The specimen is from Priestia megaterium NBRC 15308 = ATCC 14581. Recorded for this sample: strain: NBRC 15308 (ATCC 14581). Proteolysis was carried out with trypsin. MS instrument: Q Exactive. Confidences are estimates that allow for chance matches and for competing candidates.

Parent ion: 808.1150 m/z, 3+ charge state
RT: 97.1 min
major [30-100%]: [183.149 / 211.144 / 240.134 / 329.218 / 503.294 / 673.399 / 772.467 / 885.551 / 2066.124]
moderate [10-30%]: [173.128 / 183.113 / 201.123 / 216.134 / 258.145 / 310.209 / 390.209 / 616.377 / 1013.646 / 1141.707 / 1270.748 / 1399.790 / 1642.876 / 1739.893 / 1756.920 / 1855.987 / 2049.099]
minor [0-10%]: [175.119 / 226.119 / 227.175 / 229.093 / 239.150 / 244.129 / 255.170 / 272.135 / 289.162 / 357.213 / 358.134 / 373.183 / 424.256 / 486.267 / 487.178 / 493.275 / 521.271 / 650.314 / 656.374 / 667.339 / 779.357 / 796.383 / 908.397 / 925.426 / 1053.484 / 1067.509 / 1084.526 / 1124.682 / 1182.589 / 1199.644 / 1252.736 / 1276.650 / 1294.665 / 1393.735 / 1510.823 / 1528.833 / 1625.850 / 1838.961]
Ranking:
1) ISGVPIVNNEEEQKLVGILTNR, 99%
Modified residues: none; Chemical formula: C105H180N30O35; Share of listed intensity explained: 89%; Backbone bonds with an ion: 19 of 21
What each peak is: 673.399 y6 | 240.134 b3-H2O | 772.467 y7 | 885.551 y8 | 329.218 a4 | 183.149 int PI-CO | 503.294 y4 | 2066.124 y18 | 211.144 int PI | 1855.987 y16 | 1756.920 y15 | 1013.646 y9 | 258.145 b3 | 201.123 b2 | 1270.748 y11 | 1399.790 y12 | 1141.707 y10 | 390.209 y3 | 173.128 a2 | 1642.876 y14 | 183.113 b2-H2O | 2049.099 y18-NH3 | 1739.893 y15-NH3 | 616.377 y5 | 175.119 y1 | 1528.833 y13 | 1838.961 y16-NH3 | 424.256 int PIVN | 244.129 int SGV | 1124.682 y10-NH3 | 1625.850 y14-NH3 | 357.213 b4 | 289.162 y2 | 656.374 y6-NH3 | 667.339 int PIVNNE | 229.093 int NN | 358.134 int NNE | 272.135 y2-NH3 | 1510.823 y13-H2O | 486.267 y4-NH3 | 373.183 y3-NH3 | 487.178 int NNEE | 1252.736 y11-H2O | 226.119 int SGV-H2O | 227.175 int IL